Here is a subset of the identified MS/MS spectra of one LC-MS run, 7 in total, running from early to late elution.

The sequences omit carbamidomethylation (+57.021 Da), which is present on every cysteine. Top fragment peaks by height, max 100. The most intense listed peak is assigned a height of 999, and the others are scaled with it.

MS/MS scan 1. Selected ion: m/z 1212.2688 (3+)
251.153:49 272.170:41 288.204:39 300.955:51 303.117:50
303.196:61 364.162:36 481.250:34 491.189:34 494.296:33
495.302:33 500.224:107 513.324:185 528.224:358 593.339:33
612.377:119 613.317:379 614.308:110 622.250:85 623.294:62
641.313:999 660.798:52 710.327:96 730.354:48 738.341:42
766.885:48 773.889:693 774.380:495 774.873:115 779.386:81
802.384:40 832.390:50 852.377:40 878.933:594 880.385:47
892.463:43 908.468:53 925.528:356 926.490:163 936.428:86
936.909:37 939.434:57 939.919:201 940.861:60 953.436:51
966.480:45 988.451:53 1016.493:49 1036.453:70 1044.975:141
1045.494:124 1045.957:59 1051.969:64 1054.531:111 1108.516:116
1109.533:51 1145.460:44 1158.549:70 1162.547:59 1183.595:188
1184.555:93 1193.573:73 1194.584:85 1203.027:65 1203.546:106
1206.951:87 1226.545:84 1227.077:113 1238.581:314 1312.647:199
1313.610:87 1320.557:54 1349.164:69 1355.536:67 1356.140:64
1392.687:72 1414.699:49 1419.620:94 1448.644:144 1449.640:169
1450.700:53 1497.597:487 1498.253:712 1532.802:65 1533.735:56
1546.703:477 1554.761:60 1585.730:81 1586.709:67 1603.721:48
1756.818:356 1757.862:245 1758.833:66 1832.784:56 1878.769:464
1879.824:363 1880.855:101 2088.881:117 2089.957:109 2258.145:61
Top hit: FGGEHIPNSPFHVLACDPLPHEEEPSEVPQLR
Match confidence: secure
Also possible: n/a
Molecular formula: C162H240N44O50S; Intensity explained: 34%; Taxon: Homo sapiens; Stretches of unproven order: F1-H5, P7-S9, P10-H12, C16-D17, P20-H21, P25-E27, P29-Q30, L31-R32
Ion assignments: 288.204 -> y2+ +LR; 513.324 -> y4+ +PQ; 612.377 -> y5+ +V; 925.528 -> y8+ +PSE; 1183.595 -> y10+ +EE; 1312.647 -> y11+ +E; 773.889 -> y13++ +PH; 878.933 -> y15++ +PL; 1016.493 -> y17++ +CD; 1108.516 -> y19++ +LA; 528.224 -> b5+; 641.313 -> b6+ +I; 939.434 -> b9+ +PNS; 660.798 -> b12++ +PFH; 766.885 -> b14++ +VL; 939.919 -> b17++ +ACD; 988.451 -> b18++ +P; 495.302 -> y4-H2O+; 908.468 -> y8-NH3+; 623.294 -> b6-H2O+; 500.224 -> a5+; 364.162 -> internal PHE; 622.250 -> internal PHEEE

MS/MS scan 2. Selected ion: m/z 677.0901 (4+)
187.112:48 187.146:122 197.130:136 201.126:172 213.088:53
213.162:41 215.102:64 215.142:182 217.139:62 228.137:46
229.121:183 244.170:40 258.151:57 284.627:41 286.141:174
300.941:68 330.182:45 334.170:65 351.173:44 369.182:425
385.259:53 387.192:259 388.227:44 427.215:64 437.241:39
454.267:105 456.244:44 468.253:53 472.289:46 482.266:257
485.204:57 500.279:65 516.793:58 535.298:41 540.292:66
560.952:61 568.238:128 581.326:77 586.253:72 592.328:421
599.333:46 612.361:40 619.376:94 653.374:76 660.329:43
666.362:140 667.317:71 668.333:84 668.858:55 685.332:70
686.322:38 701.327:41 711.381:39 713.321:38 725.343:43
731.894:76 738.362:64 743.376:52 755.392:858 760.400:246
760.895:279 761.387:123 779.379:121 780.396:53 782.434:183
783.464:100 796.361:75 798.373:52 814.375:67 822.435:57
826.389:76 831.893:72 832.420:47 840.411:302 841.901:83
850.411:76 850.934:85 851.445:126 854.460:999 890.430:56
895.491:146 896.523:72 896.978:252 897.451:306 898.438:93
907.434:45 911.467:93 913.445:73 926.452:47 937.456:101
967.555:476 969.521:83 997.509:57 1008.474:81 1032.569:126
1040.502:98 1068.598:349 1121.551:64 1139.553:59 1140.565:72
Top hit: LDPDSGQTVLCGMGELHIEIIHDR
Match confidence: probable
Also possible: n/a
Molecular formula: C114H185N33O39S2; Intensity explained: 22%; Taxon: Homo sapiens; Stretches of unproven order: L1-D2, P3-Q7, G14-L16, H22-R24
Ion assignments: 427.215 -> y3+ +HDR; 540.292 -> y4+ +I; 653.374 -> y5+ +I; 782.434 -> y6+ +E; 895.491 -> y7+ +I; 1032.569 -> y8+ +H; 516.793 -> y8++; 666.362 -> y11++ +GEL; 731.894 -> y12++ +M; 760.400 -> y13++ +G; 840.411 -> y14++ +C; 826.389 -> y22+++; 229.121 -> b2+ +LD; 713.321 -> b7+; 814.375 -> b8+ +T; 913.445 -> b9+ +V; 831.893 -> y14-NH3++; 937.456 -> y16-H2O++; 796.361 -> b8-H2O+; 201.126 -> a2+; 760.895 -> y13++ isotope

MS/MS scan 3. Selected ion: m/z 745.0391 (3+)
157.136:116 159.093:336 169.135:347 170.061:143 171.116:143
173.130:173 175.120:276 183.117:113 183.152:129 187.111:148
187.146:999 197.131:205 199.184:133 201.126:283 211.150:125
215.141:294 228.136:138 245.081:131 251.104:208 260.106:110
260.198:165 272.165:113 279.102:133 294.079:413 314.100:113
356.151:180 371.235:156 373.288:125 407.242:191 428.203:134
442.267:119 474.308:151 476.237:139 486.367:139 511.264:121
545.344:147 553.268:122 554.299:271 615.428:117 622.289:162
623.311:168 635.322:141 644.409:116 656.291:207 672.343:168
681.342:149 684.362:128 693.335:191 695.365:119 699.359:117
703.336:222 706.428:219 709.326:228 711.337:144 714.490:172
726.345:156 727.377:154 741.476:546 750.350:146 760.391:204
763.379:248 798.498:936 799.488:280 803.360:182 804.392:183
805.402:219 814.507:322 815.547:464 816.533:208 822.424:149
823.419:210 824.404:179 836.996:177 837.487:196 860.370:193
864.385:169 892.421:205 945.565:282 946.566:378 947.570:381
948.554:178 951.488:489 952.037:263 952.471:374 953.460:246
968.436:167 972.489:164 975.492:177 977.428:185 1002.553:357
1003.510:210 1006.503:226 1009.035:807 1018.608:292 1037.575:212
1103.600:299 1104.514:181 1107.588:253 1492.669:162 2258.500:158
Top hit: EHQNFFGMDESLGPVAVSLR
Match confidence: probable
Also possible: n/a
Molecular formula: C98H149N27O31S; Intensity explained: 14%; Taxon: Homo sapiens; Stretches of unproven order: E1-F5, M8-L12, V17-L19
Ion assignments: 175.120 -> y1+ +R; 474.308 -> y4+ +VSL; 545.344 -> y5+ +A; 644.409 -> y6+ +V; 741.476 -> y7+ +P; 371.235 -> y7++; 798.498 -> y8+ +G; 656.291 -> b5+; 803.360 -> b6+ +F; 860.370 -> b7+ +G; 975.492 -> y18-NH3++

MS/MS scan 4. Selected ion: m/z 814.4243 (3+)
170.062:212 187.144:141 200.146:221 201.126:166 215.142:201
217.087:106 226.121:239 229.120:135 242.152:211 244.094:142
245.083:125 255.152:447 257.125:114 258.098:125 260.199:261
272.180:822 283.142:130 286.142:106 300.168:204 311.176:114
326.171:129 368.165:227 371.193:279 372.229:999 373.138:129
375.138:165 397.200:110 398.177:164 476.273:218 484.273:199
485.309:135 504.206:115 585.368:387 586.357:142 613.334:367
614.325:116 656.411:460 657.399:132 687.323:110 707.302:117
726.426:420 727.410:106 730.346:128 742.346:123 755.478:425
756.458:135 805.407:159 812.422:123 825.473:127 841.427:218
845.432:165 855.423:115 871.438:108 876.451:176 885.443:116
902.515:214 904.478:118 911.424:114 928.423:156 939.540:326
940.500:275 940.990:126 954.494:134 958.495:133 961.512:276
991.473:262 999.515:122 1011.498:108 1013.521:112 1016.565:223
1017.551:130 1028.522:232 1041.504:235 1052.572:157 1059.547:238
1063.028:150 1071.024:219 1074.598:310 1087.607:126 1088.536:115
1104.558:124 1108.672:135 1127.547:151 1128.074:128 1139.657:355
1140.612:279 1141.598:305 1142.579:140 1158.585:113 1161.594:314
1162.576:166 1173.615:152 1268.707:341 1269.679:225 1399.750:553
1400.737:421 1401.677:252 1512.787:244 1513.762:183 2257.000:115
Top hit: WLDEQQQIMESLNVLHSELK selected as M+1
Match confidence: probable
Also possible: n/a
Molecular formula: C107H170N28O35S; Intensity explained: 27%; Stretches of unproven order: W1-L2, E4-Q7, S11-L12, S17-E18, L19-K20
Ion assignments: 260.199 -> y2+ +LK; 476.273 -> y4+ +SE; 613.334 -> y5+ +H; 726.426 -> y6+ +L; 825.473 -> y7+ +V; 939.540 -> y8+ +N; 1139.657 -> y10+ +SL; 1268.707 -> y11+ +E; 1399.750 -> y12+ +M; 1512.787 -> y13+ +I; 1013.521 -> y17++; 1071.024 -> y18++ +D; 300.168 -> b2+ +WL; 928.423 -> b7+; 1041.504 -> b8+ +I; 812.422 -> y14-NH3++; 876.451 -> y15-NH3++; 940.500 -> y16-NH3++; 272.180 -> a2+; 373.138 -> internal DEQ

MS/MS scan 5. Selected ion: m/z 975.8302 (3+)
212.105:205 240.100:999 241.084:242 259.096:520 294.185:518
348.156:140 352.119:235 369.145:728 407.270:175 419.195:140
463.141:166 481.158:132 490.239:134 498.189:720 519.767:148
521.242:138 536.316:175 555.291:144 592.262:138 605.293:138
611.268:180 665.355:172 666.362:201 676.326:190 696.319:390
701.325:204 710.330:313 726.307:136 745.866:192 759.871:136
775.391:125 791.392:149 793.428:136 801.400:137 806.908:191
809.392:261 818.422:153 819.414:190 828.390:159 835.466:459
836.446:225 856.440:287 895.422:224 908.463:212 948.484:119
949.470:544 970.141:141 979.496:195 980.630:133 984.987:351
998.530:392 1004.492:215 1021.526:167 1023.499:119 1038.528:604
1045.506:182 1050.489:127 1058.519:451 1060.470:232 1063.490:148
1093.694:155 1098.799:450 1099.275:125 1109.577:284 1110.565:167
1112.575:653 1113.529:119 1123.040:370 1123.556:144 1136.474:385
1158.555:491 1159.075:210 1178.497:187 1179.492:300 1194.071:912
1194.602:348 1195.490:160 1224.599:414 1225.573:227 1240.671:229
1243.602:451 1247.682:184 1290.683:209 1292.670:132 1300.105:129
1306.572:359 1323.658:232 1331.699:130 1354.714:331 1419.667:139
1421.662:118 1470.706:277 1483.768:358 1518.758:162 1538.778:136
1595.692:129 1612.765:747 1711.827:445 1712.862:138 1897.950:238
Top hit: QIHEGASLPFFEVFVDAPLHVCEQR
Match confidence: probable
Also possible: n/a
Molecular formula: C133H197N35O38S; Intensity explained: 14%; Taxon: Homo sapiens; Stretches of unproven order: Q1-L8, P9-V13, P18-L19, H20-V21, C22-R25
Ion assignments: 592.262 -> y4+; 828.390 -> y6+ +HV; 1038.528 -> y8+ +PL; 519.767 -> y8++; 1109.577 -> y9+ +A; 555.291 -> y9++; 1224.599 -> y10+ +D; 1323.658 -> y11+ +V; 1470.706 -> y12+ +F; 1045.506 -> y17++; 836.446 -> b8+; 490.239 -> b4-H2O+; 818.422 -> b8-H2O+; 819.414 -> b8-NH3+; 1159.075 -> b21-NH3++; 970.141 -> parent-NH3+++

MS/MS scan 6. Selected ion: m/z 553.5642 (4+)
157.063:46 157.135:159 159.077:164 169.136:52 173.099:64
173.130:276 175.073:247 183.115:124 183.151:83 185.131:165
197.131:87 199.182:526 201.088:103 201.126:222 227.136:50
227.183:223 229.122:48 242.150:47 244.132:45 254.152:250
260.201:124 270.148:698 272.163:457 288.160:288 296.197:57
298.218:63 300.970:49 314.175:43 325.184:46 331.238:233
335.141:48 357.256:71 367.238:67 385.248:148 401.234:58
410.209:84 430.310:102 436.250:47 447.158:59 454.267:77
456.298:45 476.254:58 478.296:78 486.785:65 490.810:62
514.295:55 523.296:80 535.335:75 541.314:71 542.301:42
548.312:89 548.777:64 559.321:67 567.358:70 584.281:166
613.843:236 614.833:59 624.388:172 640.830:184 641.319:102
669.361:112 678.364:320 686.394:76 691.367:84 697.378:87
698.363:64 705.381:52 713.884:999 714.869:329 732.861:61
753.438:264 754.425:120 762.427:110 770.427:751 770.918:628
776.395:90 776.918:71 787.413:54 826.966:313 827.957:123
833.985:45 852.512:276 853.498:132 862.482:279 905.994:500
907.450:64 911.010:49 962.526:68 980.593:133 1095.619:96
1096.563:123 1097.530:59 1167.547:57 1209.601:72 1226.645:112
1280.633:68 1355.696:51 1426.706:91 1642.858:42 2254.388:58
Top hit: SSLLSALLAEMDKVEGHVAIK
Match confidence: secure
Also possible: n/a
Molecular formula: C97H167N25O31S; Intensity explained: 62%; Taxon: Homo sapiens; Stretches of unproven order: I20-K21
Ion assignments: 260.201 -> y2+ +IK; 331.238 -> y3+ +A; 430.310 -> y4+ +V; 567.358 -> y5+ +H; 624.388 -> y6+ +G; 753.438 -> y7+ +E; 852.512 -> y8+ +V; 980.593 -> y9+ +K; 490.810 -> y9++; 1095.619 -> y10+ +D; 548.312 -> y10++; 1226.645 -> y11+ +M; 613.843 -> y11++; 1355.696 -> y12+ +E; 678.364 -> y12++; 713.884 -> y13++ +A; 476.254 -> y13+++; 770.427 -> y14++ +L; 826.966 -> y15++ +L; 862.482 -> y16++ +A; 905.994 -> y17++ +S; 962.526 -> y18++ +L; 175.073 -> b2+ +SS; 288.160 -> b3+ +L; 401.234 -> b4+ +L; 559.321 -> b6+ +SA; 669.361 -> y12-H2O++; 157.063 -> b2-H2O+; 270.148 -> b3-H2O+; 157.135 -> internal AL-CO; 159.077 -> internal SA; 173.130 -> internal SL-CO; 183.115 -> internal SL-H2O; 185.131 -> internal AL; 201.088 -> internal AE; 201.126 -> internal SL; 229.122 -> internal VE; 244.132 -> internal DK; 254.152 -> internal LSA-H2O; 272.163 -> internal LSA; 298.218 -> internal ALL; 314.175 -> internal LAE; 385.248 -> internal LLSA; 447.158 -> internal AEMD

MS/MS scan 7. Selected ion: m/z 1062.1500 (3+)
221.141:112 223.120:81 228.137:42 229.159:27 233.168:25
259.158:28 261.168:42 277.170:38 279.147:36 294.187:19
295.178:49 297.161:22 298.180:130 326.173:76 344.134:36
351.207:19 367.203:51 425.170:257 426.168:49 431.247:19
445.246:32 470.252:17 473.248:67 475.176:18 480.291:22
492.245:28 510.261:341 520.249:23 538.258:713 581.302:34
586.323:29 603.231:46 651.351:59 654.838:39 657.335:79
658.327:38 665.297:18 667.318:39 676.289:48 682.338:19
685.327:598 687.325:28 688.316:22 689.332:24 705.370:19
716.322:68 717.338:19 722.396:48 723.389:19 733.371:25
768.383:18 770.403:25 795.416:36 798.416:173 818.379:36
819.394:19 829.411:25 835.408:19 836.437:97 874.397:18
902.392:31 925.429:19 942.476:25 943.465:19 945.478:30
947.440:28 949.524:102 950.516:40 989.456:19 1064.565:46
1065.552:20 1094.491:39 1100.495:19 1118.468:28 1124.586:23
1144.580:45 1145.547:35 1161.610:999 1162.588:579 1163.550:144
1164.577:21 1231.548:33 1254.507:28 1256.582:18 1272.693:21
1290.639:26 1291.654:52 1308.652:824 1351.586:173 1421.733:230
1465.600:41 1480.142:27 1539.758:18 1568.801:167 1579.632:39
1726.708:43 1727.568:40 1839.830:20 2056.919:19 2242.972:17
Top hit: NLPDMMQLWSEIFNNPCFEEEEHFK
Match confidence: probable
Also possible: n/a
Molecular formula: C142H202N34O44S3; Intensity explained: 7%; Taxon: Homo sapiens; Stretches of unproven order: N1-L2, P3-L8, W9-E11, F18-E19, F24-K25
Ion assignments: 294.187 -> y2+ +FK; 431.247 -> y3+ +H; 689.332 -> y5+ +EE; 818.379 -> y6+ +E; 1094.491 -> y8+ +FE; 1254.507 -> y9+ +C; 1351.586 -> y10+ +P; 676.289 -> y10++; 1465.600 -> y11+ +N; 1579.632 -> y12+ +N; 1726.708 -> y13+ +F; 1839.830 -> y14+ +I; 228.137 -> b2+ +NL; 943.465 -> b8+; 925.429 -> b8-H2O+

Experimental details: Sample origin: Homo sapiens. Sample details: strain: HK-2; material: cells; treatment: sodium oxalate. Proteolysis: trypsin. These are HCD spectra acquired on Q Exactive.